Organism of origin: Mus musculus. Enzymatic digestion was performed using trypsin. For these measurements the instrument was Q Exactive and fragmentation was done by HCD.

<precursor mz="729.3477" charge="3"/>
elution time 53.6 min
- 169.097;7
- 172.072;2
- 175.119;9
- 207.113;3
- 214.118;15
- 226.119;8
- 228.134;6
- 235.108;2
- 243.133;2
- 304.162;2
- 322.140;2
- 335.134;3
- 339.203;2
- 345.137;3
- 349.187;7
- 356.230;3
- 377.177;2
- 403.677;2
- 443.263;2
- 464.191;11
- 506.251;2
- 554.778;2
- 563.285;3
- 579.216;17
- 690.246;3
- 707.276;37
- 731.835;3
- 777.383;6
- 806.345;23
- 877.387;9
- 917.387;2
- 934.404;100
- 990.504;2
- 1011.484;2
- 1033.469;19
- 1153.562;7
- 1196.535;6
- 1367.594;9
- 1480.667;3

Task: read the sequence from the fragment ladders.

The precursor has m/z 729.3477 and charge 3+, which gives a neutral mass of 2185.021 Da.

y series read C-terminus first; origin at water plus a proton (19.018):
y1 175.119: +156.101 = R
y2 304.162: +129.043 = E
y3 464.191: +160.029 = C(+57.02)
y4 579.216: +115.025 = D
y5 707.276: +128.060 = Q
y6 806.345: +99.069 = V
y7 877.387: +71.042 = A
y8 934.404: +57.017 = G
y9 1033.469: +99.065 = V
y10 1196.535: +163.066 = Y
y12 1367.594: +171.059 = a gap, perhaps G + N
y13 1480.667: +113.073 = L/I
Step from the final y ion to the whole peptide (MH+): 705.36 = an unread stretch

b series, read from the N-terminus, beginning at a proton (1.007):
b? 214.118: +213.111 = a gap, perhaps G + R, or N + V
b? 377.177: +163.059 = Y
b? 990.504: +613.327 = an unread stretch
b? 1153.562: +163.058 = Y

Given the precursor mass, the b ion at 377.177 and the y ion at 1480.667 break bonds that are 329.19 apart: an unread stretch

Result: [gap 213.111]Y[gap 329.19]L[gap 171.059]YVGAVQDC[Carbamidomethyl]ER, incomplete where a mass is shown. L stands for leucine or isoleucine, which have the same mass.

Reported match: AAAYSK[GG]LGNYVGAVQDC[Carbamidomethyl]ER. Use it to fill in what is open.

213.111: AAA, 213.111 by calculation
329.19: SK[GG], 329.170 by calculation
171.059: GN, 171.064 by calculation
The whole peptide comes to 2185.022 Da, against 2185.021 measured.

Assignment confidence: 0.99
Fragment matches: 172.072 is GN internal | 175.119 is y(1) | 207.113 is AY-CO internal | 214.118 is b(3) | 228.134 is VQ internal | 235.108 is AY internal | 304.162 is y(2) | 322.140 is AYS internal | 335.134 is GNY internal | 345.137 is y(5)-H2O(2+) | 349.187 is a(4) | 356.230 is K[GG]L internal | 377.177 is b(4) | 403.677 is y(6)(2+) | 443.263 is SK[GG]L internal | 464.191 is y(3) | 579.216 is y(4) | 690.246 is y(5)-NH3 | 707.276 is y(5) | 731.835 is y(13)-H2O(2+) | 806.345 is y(6) | 877.387 is y(7) | 917.387 is y(8)-NH3 | 934.404 is y(8) | 990.504 is b(9) | 1033.469 is y(9) | 1153.562 is b(10) | 1196.535 is y(10) | 1367.594 is y(12) | 1480.667 is y(13)